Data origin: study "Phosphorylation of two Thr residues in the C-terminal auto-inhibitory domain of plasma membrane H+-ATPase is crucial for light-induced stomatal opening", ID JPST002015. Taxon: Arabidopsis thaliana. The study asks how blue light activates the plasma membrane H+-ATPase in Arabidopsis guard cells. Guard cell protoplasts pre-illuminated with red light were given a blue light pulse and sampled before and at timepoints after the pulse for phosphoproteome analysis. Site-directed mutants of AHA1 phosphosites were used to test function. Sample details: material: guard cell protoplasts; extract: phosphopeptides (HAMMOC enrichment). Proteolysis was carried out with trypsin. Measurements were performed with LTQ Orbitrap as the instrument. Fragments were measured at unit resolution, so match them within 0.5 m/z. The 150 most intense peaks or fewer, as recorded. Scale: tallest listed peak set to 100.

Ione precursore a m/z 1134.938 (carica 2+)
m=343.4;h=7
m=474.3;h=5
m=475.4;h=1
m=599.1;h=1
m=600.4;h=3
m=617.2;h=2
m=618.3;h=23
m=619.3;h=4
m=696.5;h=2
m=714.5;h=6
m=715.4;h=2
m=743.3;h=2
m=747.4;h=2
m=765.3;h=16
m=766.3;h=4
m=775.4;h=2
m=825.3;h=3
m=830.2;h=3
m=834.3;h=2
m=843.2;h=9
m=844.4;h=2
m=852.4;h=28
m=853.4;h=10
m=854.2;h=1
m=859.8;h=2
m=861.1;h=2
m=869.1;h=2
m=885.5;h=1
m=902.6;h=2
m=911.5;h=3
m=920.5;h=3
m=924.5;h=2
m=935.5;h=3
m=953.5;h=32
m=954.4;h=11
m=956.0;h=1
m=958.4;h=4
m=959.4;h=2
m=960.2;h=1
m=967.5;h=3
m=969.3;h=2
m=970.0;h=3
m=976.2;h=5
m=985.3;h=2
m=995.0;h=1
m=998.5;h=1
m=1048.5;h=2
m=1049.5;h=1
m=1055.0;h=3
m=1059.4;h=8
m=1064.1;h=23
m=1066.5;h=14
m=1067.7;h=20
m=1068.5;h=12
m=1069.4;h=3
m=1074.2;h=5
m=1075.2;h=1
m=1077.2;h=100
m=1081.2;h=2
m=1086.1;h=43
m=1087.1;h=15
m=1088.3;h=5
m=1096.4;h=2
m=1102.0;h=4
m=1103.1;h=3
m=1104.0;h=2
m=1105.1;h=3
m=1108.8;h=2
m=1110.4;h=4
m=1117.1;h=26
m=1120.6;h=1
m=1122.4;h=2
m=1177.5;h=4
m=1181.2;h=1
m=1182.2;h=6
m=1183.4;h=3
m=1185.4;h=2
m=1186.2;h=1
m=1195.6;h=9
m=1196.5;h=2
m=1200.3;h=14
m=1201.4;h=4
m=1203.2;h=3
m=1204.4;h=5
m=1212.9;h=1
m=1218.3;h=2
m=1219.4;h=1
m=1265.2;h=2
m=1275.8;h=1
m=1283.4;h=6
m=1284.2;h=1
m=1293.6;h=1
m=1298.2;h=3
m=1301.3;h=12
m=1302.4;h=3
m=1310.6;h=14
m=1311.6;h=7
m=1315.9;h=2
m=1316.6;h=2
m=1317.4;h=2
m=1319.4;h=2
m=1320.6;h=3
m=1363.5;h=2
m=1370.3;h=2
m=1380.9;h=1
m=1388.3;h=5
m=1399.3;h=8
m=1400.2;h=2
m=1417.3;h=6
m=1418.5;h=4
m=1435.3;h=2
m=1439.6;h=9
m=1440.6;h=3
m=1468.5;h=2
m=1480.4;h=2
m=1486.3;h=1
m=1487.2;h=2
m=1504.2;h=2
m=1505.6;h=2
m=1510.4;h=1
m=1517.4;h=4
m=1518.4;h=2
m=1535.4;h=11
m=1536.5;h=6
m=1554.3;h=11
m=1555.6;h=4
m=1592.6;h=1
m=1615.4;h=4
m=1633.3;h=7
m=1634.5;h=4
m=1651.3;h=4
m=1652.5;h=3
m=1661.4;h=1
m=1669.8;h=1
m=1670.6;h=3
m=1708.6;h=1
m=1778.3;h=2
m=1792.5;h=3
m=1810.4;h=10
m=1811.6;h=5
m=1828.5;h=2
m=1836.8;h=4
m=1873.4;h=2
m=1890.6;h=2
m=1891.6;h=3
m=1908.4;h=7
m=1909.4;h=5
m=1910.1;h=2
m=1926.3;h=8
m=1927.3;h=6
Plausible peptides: {"SDETS(ph)DDEDELTSFGSMPVK": "moderate, 80%", "SDET(ph)SDDEDELTSFGSMPVK": "very low, 20%"}
The doubt is over which residue is modified.
Neutral mass: 2267.861 Da
Ion assignments for the leading candidate:
474.3  y4+
618.3  y6+
765.3  y7+
852.4  y8+
953.5  y9+
1066.5  y10+
1195.6  y11+
1310.6  y12+
1439.6  y13+
1836.8  y16+
830.2  b7+
1074.2  b9+
1203.2  b10+
1417.3  b12+
1177.5  y11-H2O+
617.2  b6-H3PO4+
976.2  b9-H3PO4+
1218.3  b11-H3PO4+
1319.4  b12-H3PO4+
1399.3  b12-H2O+
1086.1  parent-H3PO4++
475.4  y4+ isotope
619.3  y6+ isotope
766.3  y7+ isotope
853.4  y8+ isotope
954.4  y9+ isotope
1075.2  b9+ isotope
1196.5  y11+ isotope
1219.4  b11-H3PO4+ isotope
1311.6  y12+ isotope
1400.2  b12-H2O+ isotope
1418.5  b12+ isotope
1440.6  y13+ isotope